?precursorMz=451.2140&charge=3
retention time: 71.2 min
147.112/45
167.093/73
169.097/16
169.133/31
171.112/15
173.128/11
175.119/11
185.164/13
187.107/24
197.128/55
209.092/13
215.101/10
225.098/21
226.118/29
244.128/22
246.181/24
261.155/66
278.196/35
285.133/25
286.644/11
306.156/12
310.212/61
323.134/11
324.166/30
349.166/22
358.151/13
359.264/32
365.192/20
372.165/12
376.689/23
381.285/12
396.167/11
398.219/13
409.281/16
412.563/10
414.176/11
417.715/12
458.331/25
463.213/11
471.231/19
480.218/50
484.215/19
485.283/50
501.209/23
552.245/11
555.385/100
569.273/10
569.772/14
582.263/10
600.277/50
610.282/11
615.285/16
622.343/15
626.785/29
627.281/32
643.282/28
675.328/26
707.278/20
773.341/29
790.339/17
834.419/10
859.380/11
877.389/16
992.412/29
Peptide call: VDGLH[+57.0215]YFSDNK
Chance of being right: 90%
Molecular formula: C60H86N16O20
Calculated monoisotopic mass: 1350.6204 Da
Mass error: -0.2 ppm
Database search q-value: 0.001
Protein match: Outer membrane porin C (ompC, P06996)
Location: 38-48
Species: Escherichia coli
Peak assignments:
261.155 → y2
147.112 → y1
627.281 → y10 2+ M+1
626.785 → y10 2+
773.341 → y6
187.107 → a2
244.128 → a3
484.215 → y7 2+
569.772 → y9 2+ M+1
463.213 → y4
610.282 → y5
569.273 → y9 2+
215.101 → b2

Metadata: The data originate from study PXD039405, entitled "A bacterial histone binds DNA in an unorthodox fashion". Recorded for this sample: organism: Bdellovibrio bacteriovorus; material: cells; extract: whole cell extract; method: Q Exactive, HCD, 120 min gradient. Proteins were subjected to digestion with trypsin. Dissociation method: HCD.